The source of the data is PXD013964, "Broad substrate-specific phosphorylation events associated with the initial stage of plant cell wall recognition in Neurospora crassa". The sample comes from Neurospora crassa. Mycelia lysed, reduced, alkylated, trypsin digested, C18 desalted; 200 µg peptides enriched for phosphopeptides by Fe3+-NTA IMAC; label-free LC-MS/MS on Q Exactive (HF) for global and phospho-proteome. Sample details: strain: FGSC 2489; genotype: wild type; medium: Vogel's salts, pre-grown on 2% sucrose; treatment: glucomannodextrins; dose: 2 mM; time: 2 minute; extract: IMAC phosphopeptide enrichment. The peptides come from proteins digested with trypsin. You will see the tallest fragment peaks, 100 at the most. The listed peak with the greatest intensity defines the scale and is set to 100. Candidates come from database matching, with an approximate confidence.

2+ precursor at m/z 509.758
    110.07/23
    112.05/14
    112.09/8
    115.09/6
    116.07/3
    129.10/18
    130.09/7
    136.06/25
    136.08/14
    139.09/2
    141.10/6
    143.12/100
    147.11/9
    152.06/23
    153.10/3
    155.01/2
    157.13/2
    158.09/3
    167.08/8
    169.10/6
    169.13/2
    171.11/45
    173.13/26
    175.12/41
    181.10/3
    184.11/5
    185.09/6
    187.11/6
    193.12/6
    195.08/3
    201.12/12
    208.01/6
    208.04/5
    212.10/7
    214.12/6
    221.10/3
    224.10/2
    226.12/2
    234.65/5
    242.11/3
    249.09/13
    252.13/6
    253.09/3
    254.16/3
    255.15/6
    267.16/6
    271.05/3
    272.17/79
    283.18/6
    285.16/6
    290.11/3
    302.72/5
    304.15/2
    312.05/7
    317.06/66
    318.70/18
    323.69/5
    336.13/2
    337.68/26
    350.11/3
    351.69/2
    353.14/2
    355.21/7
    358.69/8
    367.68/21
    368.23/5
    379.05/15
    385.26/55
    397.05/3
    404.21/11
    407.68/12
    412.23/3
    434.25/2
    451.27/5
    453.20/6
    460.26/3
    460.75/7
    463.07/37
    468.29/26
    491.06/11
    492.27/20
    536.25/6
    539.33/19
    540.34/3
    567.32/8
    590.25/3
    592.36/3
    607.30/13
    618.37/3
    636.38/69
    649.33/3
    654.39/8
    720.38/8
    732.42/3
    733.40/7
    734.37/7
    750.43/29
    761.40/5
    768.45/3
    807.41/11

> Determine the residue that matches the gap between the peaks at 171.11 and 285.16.
The difference is 114.05, which corresponds to asparagine (N), residue mass 114.04.

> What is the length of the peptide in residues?
The peptide is 9 residues long.

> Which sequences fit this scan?
AVNPAT[Phospho]PIR
Estimated probability: 99%

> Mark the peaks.
112.09: imm. R-NH3
143.12: a2
153.10: b2-H2O
158.09: y1-NH3
171.11: b2
175.12: y1
234.65: y4-H3PO4 2+
285.16: b3
318.70: y6-H3PO4 2+
350.11: int PAT[Phospho]
367.68: y6 2+
368.23: y3-NH3
385.26: y3
468.29: y4-H3PO4
539.33: y5-H3PO4
636.38: y6-H3PO4
750.43: y7-H3PO4

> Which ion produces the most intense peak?
The annotation at m/z 143.12 is a2, which stands for the first 2 residues (AV), charge 1+, minus CO.

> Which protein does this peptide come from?
non-specific serine/threonine protein kinase (stk-34, Q7S622), residues 641 to 649.

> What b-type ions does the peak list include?
b2 and b3.